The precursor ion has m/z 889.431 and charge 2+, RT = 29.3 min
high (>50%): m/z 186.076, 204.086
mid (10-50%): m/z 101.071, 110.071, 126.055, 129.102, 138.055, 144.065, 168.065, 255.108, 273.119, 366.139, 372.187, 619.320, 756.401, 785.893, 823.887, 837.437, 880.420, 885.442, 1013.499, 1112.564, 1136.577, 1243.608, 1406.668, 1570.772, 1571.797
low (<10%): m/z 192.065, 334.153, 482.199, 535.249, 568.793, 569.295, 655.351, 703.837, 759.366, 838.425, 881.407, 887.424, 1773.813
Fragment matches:
655.35: y5
756.40: y6
885.44: y7
1013.50: y8
1112.56: y9
1243.61: y10
1406.67: y11
703.84: y11++
273.12: b3
372.19: b4
535.25: b5
759.37: b13++
823.89: b14++
255.11: b3-H2O
880.42: precursor-H2O++
101.07: imm Q
110.07: imm H
Peptide candidates:
- GSQVYMVQETRTHEI [99%]
Modified residues: none
Formula: C75H120N22O26S
Calculated mass: 1776.8465 Da
Protein: Paramyosin, long form (LOC103508718, A0A3Q0IRX6)

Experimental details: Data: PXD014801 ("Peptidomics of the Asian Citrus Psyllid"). Taxonomy: Diaphorina citri. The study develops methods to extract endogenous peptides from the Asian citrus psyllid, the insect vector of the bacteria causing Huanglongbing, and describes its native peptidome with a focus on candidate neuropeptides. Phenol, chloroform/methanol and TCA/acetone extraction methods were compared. Data were acquired on peptides that had not been treated with a protease. What were the spectra measured on? Orbitrap Fusion Lumos.